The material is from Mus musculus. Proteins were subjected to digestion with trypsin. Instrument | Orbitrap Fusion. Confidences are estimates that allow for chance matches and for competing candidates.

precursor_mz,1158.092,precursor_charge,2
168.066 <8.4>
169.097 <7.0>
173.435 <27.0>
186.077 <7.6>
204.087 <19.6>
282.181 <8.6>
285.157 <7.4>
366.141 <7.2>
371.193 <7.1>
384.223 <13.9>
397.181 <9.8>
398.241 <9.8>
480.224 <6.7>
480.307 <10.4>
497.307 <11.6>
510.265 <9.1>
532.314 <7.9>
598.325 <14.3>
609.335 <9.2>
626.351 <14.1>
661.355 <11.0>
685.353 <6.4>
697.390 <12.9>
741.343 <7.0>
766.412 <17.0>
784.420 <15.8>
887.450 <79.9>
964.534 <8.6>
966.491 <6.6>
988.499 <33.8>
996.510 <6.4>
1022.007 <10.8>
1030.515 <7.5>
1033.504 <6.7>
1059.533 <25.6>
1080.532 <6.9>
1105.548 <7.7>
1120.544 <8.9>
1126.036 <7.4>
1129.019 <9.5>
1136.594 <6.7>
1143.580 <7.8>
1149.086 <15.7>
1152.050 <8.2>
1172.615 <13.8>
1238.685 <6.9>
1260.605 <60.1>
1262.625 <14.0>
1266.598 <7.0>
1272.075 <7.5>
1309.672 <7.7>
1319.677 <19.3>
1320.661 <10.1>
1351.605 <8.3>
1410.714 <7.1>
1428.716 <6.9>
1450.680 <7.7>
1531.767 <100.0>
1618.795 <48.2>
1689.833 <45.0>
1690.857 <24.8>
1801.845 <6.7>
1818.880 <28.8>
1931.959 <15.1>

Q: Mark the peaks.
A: y4 at 532.314, y5 at 661.355, y7 at 887.450, y8 at 988.499, y9 at 1059.533, y10 at 1172.615, y11 at 1319.677, y13 at 1531.767, y14 at 1618.795, y15 at 1689.833, y16 at 1818.880, y17 at 1931.959, y17++ at 966.491, y18++ at 1030.515, b4 at 384.223, b5 at 497.307, b6 at 626.351, b7 at 697.390, b8 at 784.420, b10 at 996.510, b11 at 1143.580, b14 at 1428.716, y16-NH3 at 1801.845, y18-NH3++ at 1022.007, b6-NH3 at 609.335, b13-H2O at 1309.672, b14-H2O at 1410.714, parent-H2O++ at 1149.086, internal-GVQ at 285.157, internal-QLE at 371.193, internal-GVQL at 398.241, internal-PEEKEQ at 741.343, y11 13C at 1320.661, y15 13C at 1690.857

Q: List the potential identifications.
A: VGVQLEASPDFLATPEEKEQK (very high, 99%)

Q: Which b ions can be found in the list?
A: b4, b5, b6, b7, b8, b10, b11 and b14.

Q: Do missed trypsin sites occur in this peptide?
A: 1 in total, after K18.

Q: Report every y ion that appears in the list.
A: y4, y5, y7, y8, y9, y10, y11, y13, y14, y15, y16, y17 and y18.

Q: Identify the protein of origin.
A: Alpha-2-macroglobulin-P (A2m, Q6GQT1), residues 824 to 844.